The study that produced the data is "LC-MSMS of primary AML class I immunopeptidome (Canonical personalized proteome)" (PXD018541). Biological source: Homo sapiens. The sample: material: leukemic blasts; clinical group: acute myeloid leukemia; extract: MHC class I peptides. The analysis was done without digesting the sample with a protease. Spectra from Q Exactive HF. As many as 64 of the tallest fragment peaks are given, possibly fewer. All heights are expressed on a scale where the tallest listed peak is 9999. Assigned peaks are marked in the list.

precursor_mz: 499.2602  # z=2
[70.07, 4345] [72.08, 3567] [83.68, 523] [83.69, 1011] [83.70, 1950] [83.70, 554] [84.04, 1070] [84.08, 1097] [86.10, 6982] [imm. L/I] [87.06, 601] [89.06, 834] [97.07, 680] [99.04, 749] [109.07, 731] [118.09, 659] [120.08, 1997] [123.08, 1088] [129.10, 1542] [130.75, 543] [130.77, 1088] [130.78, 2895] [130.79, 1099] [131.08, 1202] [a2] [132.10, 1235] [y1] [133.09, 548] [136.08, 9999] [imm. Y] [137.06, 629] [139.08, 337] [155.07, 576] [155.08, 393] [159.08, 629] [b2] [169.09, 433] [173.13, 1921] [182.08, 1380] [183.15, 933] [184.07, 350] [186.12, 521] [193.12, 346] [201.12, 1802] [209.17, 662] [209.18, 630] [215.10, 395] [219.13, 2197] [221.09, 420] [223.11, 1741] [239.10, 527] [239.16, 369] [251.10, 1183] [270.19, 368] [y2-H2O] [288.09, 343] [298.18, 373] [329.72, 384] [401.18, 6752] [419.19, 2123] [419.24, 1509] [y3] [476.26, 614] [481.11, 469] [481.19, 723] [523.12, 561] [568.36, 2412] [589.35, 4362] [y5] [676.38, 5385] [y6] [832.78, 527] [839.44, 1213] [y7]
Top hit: ASYSGLMRI
Estimated confidence: 98%
Close rivals: n/a
Explained intensity: 35%